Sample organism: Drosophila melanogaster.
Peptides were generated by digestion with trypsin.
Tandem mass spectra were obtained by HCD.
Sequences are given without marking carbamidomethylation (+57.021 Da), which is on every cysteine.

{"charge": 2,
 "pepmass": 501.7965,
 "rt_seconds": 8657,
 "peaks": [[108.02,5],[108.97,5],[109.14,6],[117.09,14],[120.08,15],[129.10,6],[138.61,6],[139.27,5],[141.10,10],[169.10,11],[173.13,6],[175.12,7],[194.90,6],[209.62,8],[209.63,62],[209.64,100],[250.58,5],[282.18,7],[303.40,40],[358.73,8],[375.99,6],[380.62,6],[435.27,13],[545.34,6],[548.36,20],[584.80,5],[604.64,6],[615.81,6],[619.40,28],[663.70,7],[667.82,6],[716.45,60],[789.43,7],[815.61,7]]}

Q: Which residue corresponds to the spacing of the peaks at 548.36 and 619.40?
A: Taking the difference yields 71.04, in agreement with alanine (A), residue mass 71.04.

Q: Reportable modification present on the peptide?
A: Yes, it is modified: acetylation on the N-terminus.

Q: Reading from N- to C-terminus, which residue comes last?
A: Arginine (R).

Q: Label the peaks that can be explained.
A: 175.12 is y1 +R; 435.27 is y3 +IF; 548.36 is y4 +I; 619.40 is y5 +A; 716.45 is y6 +P; 358.73 is y6^2; 282.18 is int(LPA); 120.08 is immonium F

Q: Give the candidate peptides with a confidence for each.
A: [Acetyl]-MLPAIIFR 0.99

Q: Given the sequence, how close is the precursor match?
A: Calc. m/z 501.7939, error +5.2 ppm.